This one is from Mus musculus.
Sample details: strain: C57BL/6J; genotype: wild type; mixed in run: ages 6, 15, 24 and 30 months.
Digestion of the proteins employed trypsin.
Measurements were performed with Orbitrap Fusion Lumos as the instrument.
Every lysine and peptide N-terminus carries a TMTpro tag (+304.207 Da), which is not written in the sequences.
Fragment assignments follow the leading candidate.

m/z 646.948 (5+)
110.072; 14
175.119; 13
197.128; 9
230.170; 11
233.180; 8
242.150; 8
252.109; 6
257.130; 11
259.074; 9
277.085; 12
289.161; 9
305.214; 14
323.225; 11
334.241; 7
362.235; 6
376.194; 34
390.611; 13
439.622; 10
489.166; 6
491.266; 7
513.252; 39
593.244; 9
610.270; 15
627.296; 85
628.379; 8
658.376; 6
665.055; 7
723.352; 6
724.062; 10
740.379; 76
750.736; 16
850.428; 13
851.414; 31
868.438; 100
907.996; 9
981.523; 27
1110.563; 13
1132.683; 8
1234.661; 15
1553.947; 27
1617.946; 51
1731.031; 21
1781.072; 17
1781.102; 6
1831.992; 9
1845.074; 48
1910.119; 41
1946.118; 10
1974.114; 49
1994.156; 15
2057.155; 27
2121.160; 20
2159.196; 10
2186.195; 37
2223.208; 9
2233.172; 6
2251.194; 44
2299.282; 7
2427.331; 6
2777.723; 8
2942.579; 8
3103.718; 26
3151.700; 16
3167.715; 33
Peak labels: {"y1": 175.119, "y2": 289.161, "y3": 376.194, "y4": 513.252, "y4(2+)": 257.130, "y5": 627.296, "y6": 740.379, "y7": 868.438, "y8": 981.523, "y8(2+)": 491.266, "y9": 1110.563, "b2(3+)": 390.611, "b3(3+)": 439.622, "b6": 1617.946, "b7": 1731.031, "b8": 1845.074, "b9": 1974.114, "b10": 2121.160, "b11(3+)": 750.736, "y5-NH3": 610.270, "y6-NH3": 723.352, "y7-H2O": 850.428, "y7-NH3": 851.414, "b6-CH4SO": 1553.947, "b8-CH4SO": 1781.072, "b9-CH4SO": 1910.119, "b10-CH4SO": 2057.155, "b11-CH4SO": 2186.195, "b11-NH3": 2233.172, "b12-CH4SO": 2299.282, "b13-CH4SO": 2427.331, "a9": 1946.118, "int. IQ": 242.150, "int. NH": 252.109, "int. M(ox)E-H2O": 259.074, "int. M(ox)E": 277.085, "H immonium": 110.072, "whole tag": 305.214}
Plausible peptides: {"KKM(ox)EGDLNEM(ox)EIQLNHSNR": 0.99}
PTMs: oxidation on M3 and oxidation on M10
Share of listed intensity explained: 75%
Bonds covered: 15 of 18